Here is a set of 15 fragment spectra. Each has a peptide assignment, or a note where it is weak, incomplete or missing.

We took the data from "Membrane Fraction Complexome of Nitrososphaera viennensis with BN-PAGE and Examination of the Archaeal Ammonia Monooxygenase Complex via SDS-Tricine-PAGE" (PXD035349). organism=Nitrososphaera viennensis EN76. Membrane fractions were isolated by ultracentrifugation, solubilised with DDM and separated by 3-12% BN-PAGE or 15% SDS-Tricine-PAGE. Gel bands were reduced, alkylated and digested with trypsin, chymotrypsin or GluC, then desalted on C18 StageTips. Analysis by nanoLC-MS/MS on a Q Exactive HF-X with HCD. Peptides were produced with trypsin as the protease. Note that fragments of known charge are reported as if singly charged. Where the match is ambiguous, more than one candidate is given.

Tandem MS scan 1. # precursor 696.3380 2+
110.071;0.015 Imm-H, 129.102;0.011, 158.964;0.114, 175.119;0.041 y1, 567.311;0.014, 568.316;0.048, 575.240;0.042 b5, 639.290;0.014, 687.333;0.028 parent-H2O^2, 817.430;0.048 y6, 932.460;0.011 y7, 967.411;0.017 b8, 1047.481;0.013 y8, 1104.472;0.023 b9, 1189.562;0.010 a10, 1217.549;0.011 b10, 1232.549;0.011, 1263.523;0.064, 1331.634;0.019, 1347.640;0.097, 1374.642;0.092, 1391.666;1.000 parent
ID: TSRDDYTQHLR - 0.90
PTMs: none
Calculated mass: 1390.6589 Da
Bonds covered: 6 of 10
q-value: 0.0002
Protein's organism: Nitrososphaera viennensis
Order taken from the database: T1-R3, Y6-Q8

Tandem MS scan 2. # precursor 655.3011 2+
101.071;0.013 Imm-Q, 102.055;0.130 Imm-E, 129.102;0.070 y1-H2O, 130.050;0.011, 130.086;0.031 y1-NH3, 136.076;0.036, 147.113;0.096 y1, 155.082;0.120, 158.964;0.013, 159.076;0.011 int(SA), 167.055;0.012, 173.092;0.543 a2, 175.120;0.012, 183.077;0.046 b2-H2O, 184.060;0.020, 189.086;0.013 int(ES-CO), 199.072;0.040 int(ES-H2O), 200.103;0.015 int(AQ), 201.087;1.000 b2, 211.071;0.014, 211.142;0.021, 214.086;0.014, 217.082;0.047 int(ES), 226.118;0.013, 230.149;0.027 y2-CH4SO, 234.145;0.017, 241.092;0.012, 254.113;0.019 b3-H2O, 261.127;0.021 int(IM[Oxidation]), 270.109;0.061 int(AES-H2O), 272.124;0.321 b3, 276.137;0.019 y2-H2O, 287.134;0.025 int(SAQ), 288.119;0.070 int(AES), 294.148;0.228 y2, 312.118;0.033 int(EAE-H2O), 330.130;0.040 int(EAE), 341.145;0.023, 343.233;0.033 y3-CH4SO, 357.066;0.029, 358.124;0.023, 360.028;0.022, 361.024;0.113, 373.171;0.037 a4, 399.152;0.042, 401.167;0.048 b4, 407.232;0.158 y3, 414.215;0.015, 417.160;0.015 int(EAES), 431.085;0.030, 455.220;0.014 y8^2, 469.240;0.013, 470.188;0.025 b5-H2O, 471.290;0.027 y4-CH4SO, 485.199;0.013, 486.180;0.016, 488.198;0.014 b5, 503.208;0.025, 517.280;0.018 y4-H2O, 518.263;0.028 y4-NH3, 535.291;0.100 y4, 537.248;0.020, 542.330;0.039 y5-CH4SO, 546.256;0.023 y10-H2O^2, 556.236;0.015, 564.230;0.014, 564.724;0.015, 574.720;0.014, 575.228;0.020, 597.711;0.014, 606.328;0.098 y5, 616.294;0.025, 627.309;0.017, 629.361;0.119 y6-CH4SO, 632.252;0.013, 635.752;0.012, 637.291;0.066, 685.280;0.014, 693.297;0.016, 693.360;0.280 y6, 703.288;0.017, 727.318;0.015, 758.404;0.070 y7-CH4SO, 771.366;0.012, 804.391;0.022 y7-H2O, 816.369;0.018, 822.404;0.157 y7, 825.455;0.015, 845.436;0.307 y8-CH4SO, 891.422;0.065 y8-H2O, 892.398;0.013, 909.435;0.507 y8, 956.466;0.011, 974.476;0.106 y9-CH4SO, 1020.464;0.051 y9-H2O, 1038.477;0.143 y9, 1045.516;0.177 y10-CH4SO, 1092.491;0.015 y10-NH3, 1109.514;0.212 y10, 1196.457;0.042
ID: AEAESESAQIM[Oxidation]K - 0.99
PTMs: oxidation on M11
Calculated mass: 1308.5867 Da
Bonds covered: 10 of 11
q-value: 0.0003
Protein's organism: Nitrososphaera viennensis
Order taken from the database: A1-E2

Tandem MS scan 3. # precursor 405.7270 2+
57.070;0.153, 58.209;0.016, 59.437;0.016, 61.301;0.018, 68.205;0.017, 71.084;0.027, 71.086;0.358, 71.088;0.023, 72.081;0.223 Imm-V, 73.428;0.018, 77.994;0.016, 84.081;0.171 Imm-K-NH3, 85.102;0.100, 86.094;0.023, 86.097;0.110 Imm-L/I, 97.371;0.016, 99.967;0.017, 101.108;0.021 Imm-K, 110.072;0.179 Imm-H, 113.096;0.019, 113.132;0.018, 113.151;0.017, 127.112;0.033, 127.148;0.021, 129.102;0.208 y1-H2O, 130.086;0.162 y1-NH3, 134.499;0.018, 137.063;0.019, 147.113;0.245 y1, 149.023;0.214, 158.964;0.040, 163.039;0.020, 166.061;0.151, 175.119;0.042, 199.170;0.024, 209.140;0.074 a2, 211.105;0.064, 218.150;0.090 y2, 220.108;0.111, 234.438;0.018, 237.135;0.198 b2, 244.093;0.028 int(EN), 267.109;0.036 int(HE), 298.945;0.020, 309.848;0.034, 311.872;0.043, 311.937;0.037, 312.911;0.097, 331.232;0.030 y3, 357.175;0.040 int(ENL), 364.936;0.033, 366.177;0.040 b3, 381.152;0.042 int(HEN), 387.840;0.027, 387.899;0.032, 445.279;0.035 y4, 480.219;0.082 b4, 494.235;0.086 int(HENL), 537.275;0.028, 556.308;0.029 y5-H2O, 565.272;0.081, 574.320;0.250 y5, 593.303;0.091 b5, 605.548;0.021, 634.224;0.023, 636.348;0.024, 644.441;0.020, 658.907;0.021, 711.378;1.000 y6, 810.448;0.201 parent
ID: VHENLAK - 0.99
PTMs: none
Calculated mass: 809.4396 Da
Bonds covered: 6 of 6
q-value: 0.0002
Protein's organism: Nitrososphaera viennensis
Order taken from the database: none

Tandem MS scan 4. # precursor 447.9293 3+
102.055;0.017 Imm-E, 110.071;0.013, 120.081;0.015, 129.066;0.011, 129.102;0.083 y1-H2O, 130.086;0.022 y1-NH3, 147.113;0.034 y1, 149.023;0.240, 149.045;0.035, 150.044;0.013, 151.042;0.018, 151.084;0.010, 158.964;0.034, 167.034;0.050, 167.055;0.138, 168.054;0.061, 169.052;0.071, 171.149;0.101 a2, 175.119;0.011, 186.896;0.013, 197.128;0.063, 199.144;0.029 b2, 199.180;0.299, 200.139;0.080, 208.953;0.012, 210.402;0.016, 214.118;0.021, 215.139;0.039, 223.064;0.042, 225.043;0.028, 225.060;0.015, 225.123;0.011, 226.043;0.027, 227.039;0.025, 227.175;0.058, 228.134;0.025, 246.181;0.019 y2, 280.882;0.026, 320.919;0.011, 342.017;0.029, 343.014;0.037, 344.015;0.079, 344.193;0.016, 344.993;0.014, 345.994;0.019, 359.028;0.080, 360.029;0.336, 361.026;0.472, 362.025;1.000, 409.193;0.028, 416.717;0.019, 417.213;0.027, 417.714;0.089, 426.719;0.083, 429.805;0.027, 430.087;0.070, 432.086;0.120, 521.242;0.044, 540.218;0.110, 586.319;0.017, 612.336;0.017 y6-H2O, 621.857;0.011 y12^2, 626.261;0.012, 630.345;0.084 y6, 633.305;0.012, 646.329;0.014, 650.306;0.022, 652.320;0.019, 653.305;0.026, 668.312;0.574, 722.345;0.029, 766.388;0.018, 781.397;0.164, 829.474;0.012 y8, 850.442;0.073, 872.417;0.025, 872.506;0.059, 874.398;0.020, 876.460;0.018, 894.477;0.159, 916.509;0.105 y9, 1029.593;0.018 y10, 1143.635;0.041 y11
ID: VVNISAKPGTEVK - 0.90
PTMs: none
Calculated mass: 1340.7664 Da
Bonds covered: 8 of 12
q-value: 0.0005
Protein's organism: Nitrososphaera viennensis
Order taken from the database: A6-K7, P8-E11

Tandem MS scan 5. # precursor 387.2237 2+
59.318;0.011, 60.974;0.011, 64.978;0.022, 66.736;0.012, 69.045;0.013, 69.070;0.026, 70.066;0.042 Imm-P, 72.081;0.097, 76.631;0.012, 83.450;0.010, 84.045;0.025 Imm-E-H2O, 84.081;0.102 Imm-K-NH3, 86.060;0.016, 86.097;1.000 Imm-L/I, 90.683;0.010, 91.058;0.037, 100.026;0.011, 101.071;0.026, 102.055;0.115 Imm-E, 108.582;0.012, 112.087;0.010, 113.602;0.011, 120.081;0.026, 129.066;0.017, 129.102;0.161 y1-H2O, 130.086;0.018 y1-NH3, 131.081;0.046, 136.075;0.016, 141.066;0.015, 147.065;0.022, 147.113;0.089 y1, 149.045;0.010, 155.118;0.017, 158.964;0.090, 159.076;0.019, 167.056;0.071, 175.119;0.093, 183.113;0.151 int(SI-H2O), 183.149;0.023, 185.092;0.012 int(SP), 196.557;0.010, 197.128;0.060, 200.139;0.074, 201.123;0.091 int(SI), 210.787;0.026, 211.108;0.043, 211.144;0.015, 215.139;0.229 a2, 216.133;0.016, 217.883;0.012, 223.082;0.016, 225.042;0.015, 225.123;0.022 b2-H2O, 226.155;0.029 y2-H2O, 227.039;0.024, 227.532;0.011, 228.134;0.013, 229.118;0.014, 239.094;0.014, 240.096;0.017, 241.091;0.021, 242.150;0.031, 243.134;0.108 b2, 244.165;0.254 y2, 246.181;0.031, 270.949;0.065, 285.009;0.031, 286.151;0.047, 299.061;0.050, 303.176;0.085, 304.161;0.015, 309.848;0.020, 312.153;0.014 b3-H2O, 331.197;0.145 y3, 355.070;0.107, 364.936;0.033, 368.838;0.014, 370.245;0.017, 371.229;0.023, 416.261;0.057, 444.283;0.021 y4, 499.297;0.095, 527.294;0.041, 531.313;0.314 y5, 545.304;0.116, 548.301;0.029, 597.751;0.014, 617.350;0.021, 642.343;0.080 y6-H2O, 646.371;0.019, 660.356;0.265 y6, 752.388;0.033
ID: IESISPK - 0.99
PTMs: none
Calculated mass: 772.4331 Da
Bonds covered: 6 of 6
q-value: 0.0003
Protein's organism: Nitrososphaera viennensis
Order taken from the database: none

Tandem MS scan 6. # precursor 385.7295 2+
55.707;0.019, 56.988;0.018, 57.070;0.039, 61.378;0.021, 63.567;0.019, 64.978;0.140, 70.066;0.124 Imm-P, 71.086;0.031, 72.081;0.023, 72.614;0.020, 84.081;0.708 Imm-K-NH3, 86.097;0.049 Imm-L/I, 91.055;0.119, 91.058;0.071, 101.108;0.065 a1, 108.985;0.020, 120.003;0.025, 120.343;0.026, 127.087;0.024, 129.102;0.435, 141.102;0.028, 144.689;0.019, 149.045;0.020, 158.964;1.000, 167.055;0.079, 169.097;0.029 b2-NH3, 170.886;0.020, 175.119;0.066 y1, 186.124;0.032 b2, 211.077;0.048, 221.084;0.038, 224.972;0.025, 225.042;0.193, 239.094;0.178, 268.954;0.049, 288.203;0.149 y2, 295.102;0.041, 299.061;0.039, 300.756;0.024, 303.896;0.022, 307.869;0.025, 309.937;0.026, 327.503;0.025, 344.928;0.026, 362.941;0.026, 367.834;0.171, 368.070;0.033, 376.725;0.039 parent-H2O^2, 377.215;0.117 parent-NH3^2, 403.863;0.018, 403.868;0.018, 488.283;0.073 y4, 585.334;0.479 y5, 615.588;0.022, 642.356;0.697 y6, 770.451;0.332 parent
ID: KGPAELR - 0.99
PTMs: none
Calculated mass: 769.4446 Da
Bonds covered: 5 of 6
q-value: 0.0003
Protein's organism: Nitrososphaera viennensis
Order taken from the database: A4-E5

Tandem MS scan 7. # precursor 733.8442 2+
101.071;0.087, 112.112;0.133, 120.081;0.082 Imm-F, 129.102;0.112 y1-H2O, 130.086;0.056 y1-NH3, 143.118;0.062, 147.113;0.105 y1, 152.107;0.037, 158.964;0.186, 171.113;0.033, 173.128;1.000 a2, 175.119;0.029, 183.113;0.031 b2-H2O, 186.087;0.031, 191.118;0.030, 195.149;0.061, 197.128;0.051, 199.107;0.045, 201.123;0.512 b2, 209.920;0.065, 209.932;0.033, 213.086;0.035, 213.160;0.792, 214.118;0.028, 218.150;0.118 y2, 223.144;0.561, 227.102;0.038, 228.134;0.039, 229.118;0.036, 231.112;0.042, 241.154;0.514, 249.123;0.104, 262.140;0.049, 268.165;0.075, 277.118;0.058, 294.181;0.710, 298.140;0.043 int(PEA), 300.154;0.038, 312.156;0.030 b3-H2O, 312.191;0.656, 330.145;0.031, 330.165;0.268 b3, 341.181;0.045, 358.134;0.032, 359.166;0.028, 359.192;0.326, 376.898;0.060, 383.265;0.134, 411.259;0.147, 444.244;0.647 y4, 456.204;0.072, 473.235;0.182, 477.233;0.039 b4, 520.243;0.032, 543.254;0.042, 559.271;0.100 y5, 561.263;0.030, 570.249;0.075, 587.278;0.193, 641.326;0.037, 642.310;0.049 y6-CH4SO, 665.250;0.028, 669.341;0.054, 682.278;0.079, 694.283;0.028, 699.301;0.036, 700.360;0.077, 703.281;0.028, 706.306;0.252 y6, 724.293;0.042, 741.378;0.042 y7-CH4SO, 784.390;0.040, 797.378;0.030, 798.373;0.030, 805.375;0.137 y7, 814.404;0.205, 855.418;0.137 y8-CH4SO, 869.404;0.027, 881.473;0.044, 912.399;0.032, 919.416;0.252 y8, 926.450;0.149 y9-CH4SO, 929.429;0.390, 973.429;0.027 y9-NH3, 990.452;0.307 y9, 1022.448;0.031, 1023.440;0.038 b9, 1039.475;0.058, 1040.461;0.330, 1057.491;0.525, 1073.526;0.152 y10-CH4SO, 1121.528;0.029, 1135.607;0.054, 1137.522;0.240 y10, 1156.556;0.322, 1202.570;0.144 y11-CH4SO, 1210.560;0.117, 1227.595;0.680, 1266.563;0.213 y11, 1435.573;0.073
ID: TVEFANVM[Oxidation]DPEAK - 0.99
PTMs: oxidation on M8
Calculated mass: 1465.6759 Da
Bonds covered: 10 of 12
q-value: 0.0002
Protein's organism: Nitrososphaera viennensis
Order taken from the database: T1-V2, P10-E11

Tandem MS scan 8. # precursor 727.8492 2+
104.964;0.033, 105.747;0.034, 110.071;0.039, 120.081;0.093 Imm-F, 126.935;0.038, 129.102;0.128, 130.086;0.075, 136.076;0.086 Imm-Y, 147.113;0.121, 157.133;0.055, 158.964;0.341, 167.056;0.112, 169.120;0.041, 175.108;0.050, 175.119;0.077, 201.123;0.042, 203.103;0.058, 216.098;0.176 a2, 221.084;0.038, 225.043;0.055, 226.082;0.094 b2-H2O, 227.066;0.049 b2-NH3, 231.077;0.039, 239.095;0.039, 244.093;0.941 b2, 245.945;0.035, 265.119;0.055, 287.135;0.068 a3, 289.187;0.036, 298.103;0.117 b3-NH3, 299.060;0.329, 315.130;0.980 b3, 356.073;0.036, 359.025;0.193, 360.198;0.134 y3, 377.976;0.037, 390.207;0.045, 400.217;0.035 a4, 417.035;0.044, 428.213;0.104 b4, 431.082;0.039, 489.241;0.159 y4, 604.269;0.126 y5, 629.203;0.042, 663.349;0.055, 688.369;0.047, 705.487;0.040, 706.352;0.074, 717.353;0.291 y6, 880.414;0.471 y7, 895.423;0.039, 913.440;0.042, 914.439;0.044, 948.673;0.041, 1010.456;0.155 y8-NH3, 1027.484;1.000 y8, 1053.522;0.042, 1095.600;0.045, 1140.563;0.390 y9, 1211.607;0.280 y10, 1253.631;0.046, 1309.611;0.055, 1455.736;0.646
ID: NEAIFYIDEARN - 0.99
PTMs: none
Calculated mass: 1453.6838 Da
Bonds covered: 8 of 11
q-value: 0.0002
Protein's organism: Nitrososphaera viennensis
Order taken from the database: N1-E2, A10-N12

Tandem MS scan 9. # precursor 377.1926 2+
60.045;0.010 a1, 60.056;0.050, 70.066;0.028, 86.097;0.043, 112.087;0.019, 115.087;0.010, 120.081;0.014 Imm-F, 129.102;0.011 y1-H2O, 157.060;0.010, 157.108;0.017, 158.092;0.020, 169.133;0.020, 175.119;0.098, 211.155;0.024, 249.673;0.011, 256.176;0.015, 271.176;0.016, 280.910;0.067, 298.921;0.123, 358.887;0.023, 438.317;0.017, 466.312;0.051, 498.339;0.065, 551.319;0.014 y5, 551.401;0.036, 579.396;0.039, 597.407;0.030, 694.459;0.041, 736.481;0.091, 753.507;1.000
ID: SDGVTFK - 0.60

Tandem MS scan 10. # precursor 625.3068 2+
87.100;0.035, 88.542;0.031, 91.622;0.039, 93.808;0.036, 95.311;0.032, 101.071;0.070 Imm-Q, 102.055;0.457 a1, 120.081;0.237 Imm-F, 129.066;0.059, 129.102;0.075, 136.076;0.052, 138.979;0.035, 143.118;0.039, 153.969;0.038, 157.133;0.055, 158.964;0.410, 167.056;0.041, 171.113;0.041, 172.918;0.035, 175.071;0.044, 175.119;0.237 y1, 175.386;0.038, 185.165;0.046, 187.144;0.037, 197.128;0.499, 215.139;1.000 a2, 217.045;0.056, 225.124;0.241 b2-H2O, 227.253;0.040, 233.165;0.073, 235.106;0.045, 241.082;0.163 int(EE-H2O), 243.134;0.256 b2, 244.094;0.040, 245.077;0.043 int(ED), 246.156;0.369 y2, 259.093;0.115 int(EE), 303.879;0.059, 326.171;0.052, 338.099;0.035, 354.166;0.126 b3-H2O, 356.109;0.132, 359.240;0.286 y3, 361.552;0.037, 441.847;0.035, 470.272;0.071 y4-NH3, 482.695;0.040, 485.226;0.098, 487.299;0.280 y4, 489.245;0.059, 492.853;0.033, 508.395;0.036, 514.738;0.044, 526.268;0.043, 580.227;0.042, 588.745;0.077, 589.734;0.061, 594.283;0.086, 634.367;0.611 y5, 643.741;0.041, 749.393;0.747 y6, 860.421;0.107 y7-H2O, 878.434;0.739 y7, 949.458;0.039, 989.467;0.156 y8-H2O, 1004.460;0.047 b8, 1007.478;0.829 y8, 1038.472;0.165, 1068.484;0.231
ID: ELEEDFQIAR - 0.99
PTMs: none
Calculated mass: 1248.5986 Da
Bonds covered: 8 of 9
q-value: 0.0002
Protein's organism: Nitrososphaera viennensis
Order taken from the database: E1-L2

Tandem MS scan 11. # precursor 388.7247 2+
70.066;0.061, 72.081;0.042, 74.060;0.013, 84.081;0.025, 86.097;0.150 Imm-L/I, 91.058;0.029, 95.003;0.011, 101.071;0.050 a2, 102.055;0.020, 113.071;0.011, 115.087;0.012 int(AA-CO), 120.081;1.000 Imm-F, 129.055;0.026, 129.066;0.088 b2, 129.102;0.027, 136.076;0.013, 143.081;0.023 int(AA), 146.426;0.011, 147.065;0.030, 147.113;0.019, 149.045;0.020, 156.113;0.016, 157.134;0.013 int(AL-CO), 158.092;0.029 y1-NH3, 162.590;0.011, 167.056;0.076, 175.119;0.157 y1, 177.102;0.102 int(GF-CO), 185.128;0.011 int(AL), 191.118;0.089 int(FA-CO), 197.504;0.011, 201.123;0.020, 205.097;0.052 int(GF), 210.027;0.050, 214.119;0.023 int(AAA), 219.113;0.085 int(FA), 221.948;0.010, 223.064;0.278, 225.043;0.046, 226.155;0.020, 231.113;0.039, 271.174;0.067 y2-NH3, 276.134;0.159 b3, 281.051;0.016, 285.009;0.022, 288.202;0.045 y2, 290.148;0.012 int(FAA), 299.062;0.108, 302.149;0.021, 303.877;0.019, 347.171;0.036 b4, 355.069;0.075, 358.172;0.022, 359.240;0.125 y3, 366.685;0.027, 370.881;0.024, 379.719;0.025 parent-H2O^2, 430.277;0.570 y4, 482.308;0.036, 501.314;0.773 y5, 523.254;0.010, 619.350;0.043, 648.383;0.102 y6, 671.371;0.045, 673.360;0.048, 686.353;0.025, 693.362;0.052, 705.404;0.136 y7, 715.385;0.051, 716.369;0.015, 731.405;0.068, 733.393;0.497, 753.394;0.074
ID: AGFAAALR - 0.99
PTMs: none
Calculated mass: 775.4341 Da
Bonds covered: 7 of 7
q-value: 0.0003
Protein's organism: Nitrososphaera viennensis
Order taken from the database: none

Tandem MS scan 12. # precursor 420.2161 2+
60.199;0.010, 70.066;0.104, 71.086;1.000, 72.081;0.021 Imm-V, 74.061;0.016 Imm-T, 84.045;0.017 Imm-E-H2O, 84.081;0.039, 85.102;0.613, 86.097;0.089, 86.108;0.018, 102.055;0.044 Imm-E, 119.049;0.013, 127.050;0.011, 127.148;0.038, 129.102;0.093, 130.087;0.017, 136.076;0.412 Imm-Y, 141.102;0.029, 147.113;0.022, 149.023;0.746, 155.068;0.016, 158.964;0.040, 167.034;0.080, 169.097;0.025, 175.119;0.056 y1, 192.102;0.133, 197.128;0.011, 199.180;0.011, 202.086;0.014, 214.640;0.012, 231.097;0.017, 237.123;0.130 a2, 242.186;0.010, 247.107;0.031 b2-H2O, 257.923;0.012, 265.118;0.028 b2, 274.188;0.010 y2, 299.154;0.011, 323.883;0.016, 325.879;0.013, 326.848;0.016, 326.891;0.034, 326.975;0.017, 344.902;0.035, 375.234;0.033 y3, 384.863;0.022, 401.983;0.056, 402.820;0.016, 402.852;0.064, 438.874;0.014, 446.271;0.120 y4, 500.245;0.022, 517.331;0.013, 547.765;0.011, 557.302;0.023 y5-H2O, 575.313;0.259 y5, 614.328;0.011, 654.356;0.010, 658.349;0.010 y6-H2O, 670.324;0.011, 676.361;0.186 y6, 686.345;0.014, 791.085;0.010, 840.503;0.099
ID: YTEATVR - 0.99
PTMs: none
Calculated mass: 838.4185 Da
Bonds covered: 6 of 6
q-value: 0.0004
Protein's organism: Nitrososphaera viennensis
Order taken from the database: none

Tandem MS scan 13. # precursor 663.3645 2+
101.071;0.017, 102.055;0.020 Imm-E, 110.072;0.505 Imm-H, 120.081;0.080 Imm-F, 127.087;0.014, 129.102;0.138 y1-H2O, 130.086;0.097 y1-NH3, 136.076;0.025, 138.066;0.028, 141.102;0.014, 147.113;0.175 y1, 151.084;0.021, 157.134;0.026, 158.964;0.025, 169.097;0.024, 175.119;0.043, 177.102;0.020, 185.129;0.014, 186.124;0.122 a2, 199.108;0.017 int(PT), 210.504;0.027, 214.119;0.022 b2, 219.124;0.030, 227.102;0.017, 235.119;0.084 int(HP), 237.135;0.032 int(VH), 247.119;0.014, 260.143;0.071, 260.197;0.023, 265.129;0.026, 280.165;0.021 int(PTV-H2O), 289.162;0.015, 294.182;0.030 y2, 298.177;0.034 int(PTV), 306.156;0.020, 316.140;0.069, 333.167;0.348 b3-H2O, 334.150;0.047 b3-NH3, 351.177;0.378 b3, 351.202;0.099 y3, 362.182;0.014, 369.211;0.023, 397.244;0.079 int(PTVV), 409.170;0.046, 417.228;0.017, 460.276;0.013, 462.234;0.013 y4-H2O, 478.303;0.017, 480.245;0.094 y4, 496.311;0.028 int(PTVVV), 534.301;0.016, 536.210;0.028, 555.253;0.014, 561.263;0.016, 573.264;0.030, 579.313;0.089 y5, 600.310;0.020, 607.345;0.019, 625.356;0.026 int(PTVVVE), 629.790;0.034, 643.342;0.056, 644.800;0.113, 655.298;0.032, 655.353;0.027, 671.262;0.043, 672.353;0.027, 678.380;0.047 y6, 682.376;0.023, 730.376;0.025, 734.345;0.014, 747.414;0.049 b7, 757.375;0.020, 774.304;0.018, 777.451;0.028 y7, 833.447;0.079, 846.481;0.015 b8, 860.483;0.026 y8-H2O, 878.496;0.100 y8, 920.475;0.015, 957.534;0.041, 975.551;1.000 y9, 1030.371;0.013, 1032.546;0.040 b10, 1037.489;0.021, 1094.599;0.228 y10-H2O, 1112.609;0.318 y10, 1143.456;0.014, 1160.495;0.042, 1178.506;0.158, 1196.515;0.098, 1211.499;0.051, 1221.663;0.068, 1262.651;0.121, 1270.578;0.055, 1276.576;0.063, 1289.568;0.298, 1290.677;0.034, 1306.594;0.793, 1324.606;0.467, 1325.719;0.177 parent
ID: NVHPTVVVEGFK - 0.99
PTMs: none
Calculated mass: 1324.7139 Da
Bonds covered: 10 of 11
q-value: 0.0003
Protein's organism: Nitrososphaera viennensis
Order taken from the database: N1-V2

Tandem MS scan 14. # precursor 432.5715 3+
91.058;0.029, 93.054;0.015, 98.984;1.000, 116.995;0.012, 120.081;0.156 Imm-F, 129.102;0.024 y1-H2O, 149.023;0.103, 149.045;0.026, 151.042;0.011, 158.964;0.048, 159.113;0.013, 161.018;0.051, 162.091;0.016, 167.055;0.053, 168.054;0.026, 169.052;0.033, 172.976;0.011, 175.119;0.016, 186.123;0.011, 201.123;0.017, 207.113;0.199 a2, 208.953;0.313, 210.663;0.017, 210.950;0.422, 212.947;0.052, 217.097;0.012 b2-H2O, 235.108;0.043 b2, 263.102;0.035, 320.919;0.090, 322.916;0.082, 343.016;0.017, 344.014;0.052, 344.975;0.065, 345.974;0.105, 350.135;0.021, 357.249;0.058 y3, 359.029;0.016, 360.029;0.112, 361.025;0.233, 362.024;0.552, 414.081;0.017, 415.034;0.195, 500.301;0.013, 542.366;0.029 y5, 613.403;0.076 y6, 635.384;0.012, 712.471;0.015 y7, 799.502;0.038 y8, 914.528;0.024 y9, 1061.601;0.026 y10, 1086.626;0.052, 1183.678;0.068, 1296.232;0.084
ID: SFFDSVAGKPLK - 0.90
PTMs: none
Calculated mass: 1294.6921 Da
Bonds covered: 7 of 11
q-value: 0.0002
Protein's organism: Nitrososphaera viennensis
Order taken from the database: S1-F2, G8-K9, P10-K12

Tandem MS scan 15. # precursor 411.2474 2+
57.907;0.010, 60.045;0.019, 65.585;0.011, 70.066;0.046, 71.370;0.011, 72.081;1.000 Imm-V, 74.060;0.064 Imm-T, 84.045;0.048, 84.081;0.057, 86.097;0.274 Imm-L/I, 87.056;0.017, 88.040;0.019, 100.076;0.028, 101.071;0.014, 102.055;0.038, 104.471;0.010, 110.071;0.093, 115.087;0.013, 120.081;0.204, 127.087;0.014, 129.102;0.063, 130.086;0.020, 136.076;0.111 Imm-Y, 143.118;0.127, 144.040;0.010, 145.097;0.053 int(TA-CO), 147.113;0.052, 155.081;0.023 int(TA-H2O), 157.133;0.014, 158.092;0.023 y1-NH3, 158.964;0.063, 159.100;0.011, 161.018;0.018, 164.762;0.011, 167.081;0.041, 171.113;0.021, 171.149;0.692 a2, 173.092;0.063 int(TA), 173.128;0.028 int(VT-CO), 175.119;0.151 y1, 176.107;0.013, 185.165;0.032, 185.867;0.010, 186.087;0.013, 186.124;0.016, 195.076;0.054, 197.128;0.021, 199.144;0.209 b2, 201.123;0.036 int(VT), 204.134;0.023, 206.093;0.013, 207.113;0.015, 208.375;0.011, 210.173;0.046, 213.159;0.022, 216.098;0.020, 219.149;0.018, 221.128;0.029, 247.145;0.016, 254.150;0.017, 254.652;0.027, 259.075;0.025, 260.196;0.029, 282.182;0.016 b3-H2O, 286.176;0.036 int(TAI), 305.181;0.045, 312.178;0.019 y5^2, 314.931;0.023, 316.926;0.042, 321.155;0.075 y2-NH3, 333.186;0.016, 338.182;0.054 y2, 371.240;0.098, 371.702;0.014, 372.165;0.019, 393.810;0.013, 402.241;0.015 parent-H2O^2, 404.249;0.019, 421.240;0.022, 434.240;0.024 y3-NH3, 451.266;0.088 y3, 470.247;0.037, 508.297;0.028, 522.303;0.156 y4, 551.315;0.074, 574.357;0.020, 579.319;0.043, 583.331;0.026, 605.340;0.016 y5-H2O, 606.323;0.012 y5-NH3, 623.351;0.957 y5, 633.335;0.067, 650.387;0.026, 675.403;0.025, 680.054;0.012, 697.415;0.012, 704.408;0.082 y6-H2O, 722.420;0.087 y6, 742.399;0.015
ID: VVTAIYR - 0.99
PTMs: none
Calculated mass: 820.4807 Da
Bonds covered: 6 of 6
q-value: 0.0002
Protein's organism: Nitrososphaera viennensis
Order taken from the database: none